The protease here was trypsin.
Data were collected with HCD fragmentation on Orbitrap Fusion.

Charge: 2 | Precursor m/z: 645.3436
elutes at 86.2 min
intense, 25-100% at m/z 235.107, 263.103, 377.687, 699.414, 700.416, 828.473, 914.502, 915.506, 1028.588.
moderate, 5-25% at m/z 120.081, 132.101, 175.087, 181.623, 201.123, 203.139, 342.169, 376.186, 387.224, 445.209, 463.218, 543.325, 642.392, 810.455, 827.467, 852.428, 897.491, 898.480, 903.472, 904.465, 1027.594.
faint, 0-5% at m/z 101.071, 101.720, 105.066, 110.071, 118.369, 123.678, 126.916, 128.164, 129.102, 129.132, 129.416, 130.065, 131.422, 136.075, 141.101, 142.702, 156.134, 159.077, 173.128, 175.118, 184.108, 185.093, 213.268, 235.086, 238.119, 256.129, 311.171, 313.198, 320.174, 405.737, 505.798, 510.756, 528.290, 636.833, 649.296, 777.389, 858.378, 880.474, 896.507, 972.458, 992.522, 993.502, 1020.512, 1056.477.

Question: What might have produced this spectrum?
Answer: DFLSQGVRPSAL
ID confidence: firm, 99%
Other candidates: -

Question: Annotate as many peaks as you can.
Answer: 101.071 = Imm-Q; 120.081 = Imm-F; 132.101 = y1; 159.077 = int. SA; 173.128 = int. LS-CO; 185.093 = int. PS; 201.123 = int. LS; 203.139 = y2; 235.107 = a2; 238.119 = int. PSA-H2O; 256.129 = int. PSA; 263.103 = b2; 313.198 = int. GVR; 376.186 = b3; 387.224 = y4; 445.209 = b4-H2O; 463.218 = b4; 543.325 = y5; 636.833 = precursor-NH3++; 642.392 = y6; 699.414 = y7; 810.455 = y8-NH3; 827.467 = y8; 903.472 = b8; 914.502 = y9; 1027.594 = y10

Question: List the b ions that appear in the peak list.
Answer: b2, b3, b4 and b8.